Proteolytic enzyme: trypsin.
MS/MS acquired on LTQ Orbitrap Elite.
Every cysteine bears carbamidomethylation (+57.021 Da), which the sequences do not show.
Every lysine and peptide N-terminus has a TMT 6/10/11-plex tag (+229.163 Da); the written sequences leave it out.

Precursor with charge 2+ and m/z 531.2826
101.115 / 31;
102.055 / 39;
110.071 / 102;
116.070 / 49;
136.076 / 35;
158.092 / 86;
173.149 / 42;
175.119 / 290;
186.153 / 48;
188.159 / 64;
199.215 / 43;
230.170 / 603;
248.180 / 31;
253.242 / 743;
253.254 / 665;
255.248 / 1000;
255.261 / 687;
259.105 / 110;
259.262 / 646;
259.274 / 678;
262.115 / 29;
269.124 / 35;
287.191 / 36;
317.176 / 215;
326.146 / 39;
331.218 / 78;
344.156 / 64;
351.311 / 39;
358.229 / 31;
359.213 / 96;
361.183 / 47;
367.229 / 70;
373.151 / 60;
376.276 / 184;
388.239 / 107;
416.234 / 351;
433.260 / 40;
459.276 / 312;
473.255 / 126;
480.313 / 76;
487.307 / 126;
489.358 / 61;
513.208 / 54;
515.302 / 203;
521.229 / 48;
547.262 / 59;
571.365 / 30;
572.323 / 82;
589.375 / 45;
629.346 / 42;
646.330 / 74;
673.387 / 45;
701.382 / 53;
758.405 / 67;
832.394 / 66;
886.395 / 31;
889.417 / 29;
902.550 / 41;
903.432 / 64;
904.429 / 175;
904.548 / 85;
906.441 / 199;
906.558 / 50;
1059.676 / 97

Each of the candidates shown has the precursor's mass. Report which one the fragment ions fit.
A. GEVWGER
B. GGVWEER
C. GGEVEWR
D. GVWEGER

A
Ion matches (b and y): 9 for A, 3 for B, 4 for C and 5 for D.

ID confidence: very high, 98%
Matched peaks: 230.17 (cleaved tag); 416.23 (b2); 175.12 (y1); 515.30 (b3); 487.31 (a3); 388.24 (a2); 158.09 (y1-17); 646.33 (y5); 758.41 (b5); 344.16 (y3-17); 547.26 (y4); 701.38 (b4); 361.18 (y3); 673.39 (a4); 102.06 (imm E); 287.19 (b1)